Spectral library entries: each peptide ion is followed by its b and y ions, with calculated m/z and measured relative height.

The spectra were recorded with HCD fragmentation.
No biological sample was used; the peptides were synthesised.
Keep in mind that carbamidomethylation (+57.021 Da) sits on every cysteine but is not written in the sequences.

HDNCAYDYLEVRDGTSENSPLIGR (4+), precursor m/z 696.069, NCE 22
[175.119, 0.08] <y1>
[232.140, 0.12] <y2>
[278.184, 0.71] <y5^2+>
[321.700, 0.08] <y6^2+>
[345.224, 0.13] <y3>
[438.651, 0.09] <b7^2+>
[458.309, 0.13] <y4>
[520.182, 0.19] <b8^2+>
[527.167, 0.09] <b4>
[555.361, 1.00] <y5>
[576.724, 0.18] <b9^2+>
[598.204, 0.19] <b5>
[603.921, 0.07] <b15^3+>
[623.307, 0.07] <y12^2+>
[642.393, 0.23] <y6>
[674.336, 0.11] <y18^3+>
[742.971, 0.89] <b19^3+>
[750.892, 0.18] <y14^2+>
[756.436, 0.18] <y7>
[815.413, 0.36] <y15^2+>
[871.955, 0.17] <y16^2+>
[876.294, 0.34] <b7>
[948.894, 0.11] <b16^2+>
[953.487, 0.12] <y17^2+>
[1013.416, 0.38] <b17^2+>
[1039.357, 0.25] <b8>
[1070.437, 0.23] <b18^2+>
[1113.953, 0.25] <b19^2+>

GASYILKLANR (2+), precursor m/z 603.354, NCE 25
[129.066, 0.04] <b2>
[175.119, 0.11] <y1>
[216.098, 0.13] <b3>
[289.162, 0.12] <y2>
[301.193, 0.01] <y5^2+>
[357.735, 0.04] <y6^2+>
[360.199, 0.35] <y3>
[379.161, 0.30] <b4>
[414.277, 0.15] <y7^2+>
[473.283, 0.62] <y4>
[492.245, 0.39] <b5>
[495.808, 0.31] <y8^2+>
[539.324, 0.68] <y9^2+>
[574.843, 0.09] <y10^2+>
[601.378, 0.85] <y5>
[605.329, 0.21] <b6>
[714.462, 1.00] <y6>
[733.424, 0.05] <b7>
[827.546, 0.36] <y7>
[846.508, 0.14] <b8>
[917.545, 0.05] <b9>
[990.609, 0.06] <y8>
[1031.588, 0.03] <b10>

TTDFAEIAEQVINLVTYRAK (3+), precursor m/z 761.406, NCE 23
[147.113, 0.04] <y1>
[203.103, 0.43] <b2>
[318.130, 0.24] <b3>
[465.198, 0.14] <b4>
[536.235, 0.13] <b5>
[539.324, 0.01] <y9^2+>
[638.362, 0.04] <y5>
[652.888, 0.01] <y11^2+>
[665.278, 0.08] <b6>
[717.409, 0.12] <y12^2+>
[737.430, 0.02] <y6>
[752.928, 0.47] <y13^2+>
[778.362, 0.06] <b7>
[809.470, 0.35] <y14^2+>
[873.991, 0.54] <y15^2+>
[909.510, 0.62] <y16^2+>
[964.557, 0.02] <y8>
[983.044, 0.37] <y17^2+>
[1040.557, 1.00] <y18^2+>
[1091.081, 0.03] <y19^2+>

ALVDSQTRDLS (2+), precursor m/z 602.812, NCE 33
[106.050, 0.03] <y1>
[185.128, 1.00] <b2>
[219.134, 0.02] <y2>
[284.197, 0.10] <b3>
[296.158, 0.01] <y5^2+>
[334.161, 0.01] <y3>
[360.188, 0.01] <y6^2+>
[399.224, 0.04] <b4>
[403.704, 0.01] <y7^2+>
[436.235, 0.01] <b8^2+>
[461.217, 0.01] <y8^2+>
[486.256, 0.02] <b5>
[490.262, 0.07] <y4>
[493.749, 0.02] <b9^2+>
[510.751, 0.01] <y9^2+>
[550.291, 0.01] <b10^2+>
[567.293, 0.01] <y10^2+>
[591.310, 0.15] <y5>
[614.314, 0.01] <b6>
[715.362, 0.01] <b7>
[719.368, 0.08] <y6>
[806.400, 0.35] <y7>
[871.463, 0.02] <b8>
[921.427, 0.61] <y8>
[986.490, 0.09] <b9>
[1020.496, 0.38] <y9>
[1099.574, 0.01] <b10>
[1133.580, 0.01] <y10>

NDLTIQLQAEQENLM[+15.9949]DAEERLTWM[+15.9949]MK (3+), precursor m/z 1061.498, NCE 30
[147.113, 0.11] <y1>
[230.077, 1.00] <b2>
[343.161, 0.90] <b3>
[444.209, 0.75] <b4>
[557.293, 0.12] <b5>
[611.268, 0.10] <y4>
[685.352, 0.18] <b6>
[798.436, 0.12] <b7>
[964.931, 0.12] <y15^2+>
[981.501, 0.09] <y7>
[1028.960, 0.11] <y16^2+>
[1093.482, 0.15] <y17^2+>
[1129.000, 0.40] <y18^2+>
[1193.030, 0.23] <y19^2+>
[1249.572, 0.39] <y20^2+>
[1310.623, 0.15] <y10>
[1313.601, 0.24] <y21^2+>
[1370.143, 0.10] <y22^2+>
[1420.667, 0.10] <y23^2+>
[1572.686, 0.09] <y12>